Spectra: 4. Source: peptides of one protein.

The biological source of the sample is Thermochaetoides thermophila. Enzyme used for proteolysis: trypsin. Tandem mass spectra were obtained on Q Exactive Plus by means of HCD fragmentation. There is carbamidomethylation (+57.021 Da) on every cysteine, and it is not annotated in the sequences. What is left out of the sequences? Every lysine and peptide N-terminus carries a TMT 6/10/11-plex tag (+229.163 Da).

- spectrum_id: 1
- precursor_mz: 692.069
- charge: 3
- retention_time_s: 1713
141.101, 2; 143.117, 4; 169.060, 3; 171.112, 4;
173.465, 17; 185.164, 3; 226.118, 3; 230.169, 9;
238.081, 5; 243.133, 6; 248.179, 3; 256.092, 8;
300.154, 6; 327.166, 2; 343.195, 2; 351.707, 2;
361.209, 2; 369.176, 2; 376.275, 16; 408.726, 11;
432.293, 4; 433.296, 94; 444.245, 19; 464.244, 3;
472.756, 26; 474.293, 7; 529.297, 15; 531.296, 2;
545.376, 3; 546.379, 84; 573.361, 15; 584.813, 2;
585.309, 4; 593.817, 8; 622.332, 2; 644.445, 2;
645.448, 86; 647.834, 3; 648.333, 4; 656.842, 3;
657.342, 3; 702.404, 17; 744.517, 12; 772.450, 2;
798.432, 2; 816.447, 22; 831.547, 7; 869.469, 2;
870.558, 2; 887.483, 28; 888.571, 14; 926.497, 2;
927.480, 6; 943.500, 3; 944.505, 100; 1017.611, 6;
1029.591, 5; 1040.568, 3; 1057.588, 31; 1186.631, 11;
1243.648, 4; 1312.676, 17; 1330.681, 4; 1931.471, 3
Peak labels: 143.117: internal GL-CO | 171.112: internal GL | 230.169: intact tag | 243.133: internal LE | 300.154: internal GLE | 343.195: internal GSVV | 361.209: b1 | 376.275: y1 | 433.296: y2 | 474.293: b2 | 546.379: y3 | 573.361: b3 | 645.448: y4 | 702.404: b4 | 744.517: y5 | 798.432: b5-H2O | 816.447: b5 | 831.547: y6 | 869.469: b6-H2O | 870.558: y7-H2O | 887.483: b6 | 888.571: y7 | 926.497: b7-H2O | 927.480: b7-NH3 | 944.505: b7 | 1017.611: y8 | 1029.591: a8 | 1040.568: b8-NH3 | 1057.588: b8 | 1186.631: b9 | 1243.648: b10 | 1312.676: b11-H2O | 1330.681: b11
Likeliest peptide: MIVENAGLEGSVVIGK (confidence 0.99)

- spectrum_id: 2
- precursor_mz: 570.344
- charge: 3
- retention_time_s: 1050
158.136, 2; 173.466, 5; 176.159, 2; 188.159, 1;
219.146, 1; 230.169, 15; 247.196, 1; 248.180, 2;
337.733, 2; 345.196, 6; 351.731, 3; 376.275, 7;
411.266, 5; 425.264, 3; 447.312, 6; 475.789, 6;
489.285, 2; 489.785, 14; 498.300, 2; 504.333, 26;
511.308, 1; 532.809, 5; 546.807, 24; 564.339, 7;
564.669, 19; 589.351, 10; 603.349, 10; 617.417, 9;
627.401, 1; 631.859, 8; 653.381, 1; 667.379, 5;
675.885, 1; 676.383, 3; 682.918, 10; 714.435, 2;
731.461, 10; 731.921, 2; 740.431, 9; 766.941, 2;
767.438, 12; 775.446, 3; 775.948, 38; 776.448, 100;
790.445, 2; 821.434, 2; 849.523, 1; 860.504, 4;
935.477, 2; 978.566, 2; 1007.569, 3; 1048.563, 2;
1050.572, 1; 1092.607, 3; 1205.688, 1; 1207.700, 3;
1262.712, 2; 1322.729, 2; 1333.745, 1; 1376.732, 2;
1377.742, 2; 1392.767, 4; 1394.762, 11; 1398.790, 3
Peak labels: 230.169: intact tag | 345.196: b1 | 351.731: b2++ | 376.275: y1 | 425.264: b3++ | 447.312: y2 | 489.785: b4++ | 504.333: y3 | 546.807: b5++ | 564.339: parent-H2O+++ | 564.669: parent-NH3+++ | 603.349: b6++ | 617.417: y4 | 631.859: b7++ | 667.379: b8++ | 682.918: y8++ | 714.435: y5-NH3 | 731.461: y5 | 849.523: b3 | 860.504: y6 | 978.566: b4 | 1007.569: y7 | 1092.607: b5 | 1205.688: b6 | 1262.712: b7 | 1333.745: b8
Likeliest peptide: DKFENLGAK (confidence 0.99)

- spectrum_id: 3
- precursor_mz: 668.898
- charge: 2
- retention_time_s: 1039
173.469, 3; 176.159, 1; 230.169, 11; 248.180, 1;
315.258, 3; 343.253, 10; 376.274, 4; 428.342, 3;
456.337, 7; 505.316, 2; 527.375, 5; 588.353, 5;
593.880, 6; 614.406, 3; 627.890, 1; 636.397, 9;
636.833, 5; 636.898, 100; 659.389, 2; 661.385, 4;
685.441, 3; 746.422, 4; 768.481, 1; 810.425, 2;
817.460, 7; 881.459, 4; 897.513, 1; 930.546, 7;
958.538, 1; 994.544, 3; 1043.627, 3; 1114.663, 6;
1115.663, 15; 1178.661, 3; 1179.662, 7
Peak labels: 230.169: intact tag | 315.258: a1 | 343.253: b1 | 376.274: y1 | 428.342: a2 | 456.337: b2 | 505.316: y2 | 527.375: b3 | 588.353: y3-CH4SO | 614.406: b4 | 636.898: parent-CH4SO++ | 659.389: y4-CH4SO | 685.441: b5 | 746.422: y5-CH4SO | 768.481: b6-CH4SO | 810.425: y5 | 817.460: y6-CH4SO | 881.459: y6 | 930.546: y7-CH4SO | 994.544: y7
Likeliest peptide: LIASAM[Oxidation]EK (confidence 0.99)

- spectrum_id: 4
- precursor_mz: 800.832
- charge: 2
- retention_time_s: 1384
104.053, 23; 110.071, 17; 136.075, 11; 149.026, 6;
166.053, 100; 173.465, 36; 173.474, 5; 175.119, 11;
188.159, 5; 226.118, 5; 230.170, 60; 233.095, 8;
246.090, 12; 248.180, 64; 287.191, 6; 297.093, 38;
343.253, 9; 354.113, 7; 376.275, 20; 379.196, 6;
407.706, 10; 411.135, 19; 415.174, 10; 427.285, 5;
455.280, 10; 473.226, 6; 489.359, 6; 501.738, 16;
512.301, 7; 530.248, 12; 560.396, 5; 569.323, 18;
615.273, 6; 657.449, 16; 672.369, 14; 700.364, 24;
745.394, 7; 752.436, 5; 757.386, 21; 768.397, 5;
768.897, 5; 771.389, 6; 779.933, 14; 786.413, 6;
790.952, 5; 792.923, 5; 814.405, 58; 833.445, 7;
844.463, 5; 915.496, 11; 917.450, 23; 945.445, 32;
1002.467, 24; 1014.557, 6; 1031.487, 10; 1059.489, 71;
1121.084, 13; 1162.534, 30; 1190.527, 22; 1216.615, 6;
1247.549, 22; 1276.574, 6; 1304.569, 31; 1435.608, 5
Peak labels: 104.053: immonium M | 166.053: y1 | 226.118: internal PAG | 230.170: intact tag | 233.095: y2-CH4SO | 246.090: internal GGM | 287.191: b1 | 297.093: y2 | 354.113: y3 | 411.135: y4 | 427.285: a3 | 455.280: b3 | 512.301: b4 | 569.323: b5 | 672.369: a6 | 700.364: b6 | 757.386: b7 | 786.413: a8 | 814.405: b8 | 917.450: a9 | 945.445: b9 | 1002.467: b10 | 1031.487: a11 | 1059.489: b11 | 1162.534: a12 | 1190.527: b12 | 1247.549: b13 | 1276.574: a14 | 1304.569: b14 | 1435.608: b15
Likeliest peptide: GPAGGMGGMGGMGGMM[Oxidation] (confidence 0.99)

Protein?
Mitochondrial heat shock protein 60-like protein (CTHT_0006080, G0RYB3, Chaetomium thermophilum).

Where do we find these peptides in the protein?
DKFENLGAK (90-98), LIASAMEK (187-194), MIVENAGLEGSVVIGK (481-496), GPAGGMGGMGGMGGMM (560-575).

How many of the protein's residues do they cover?
9% coverage, from 49 of 575 residues.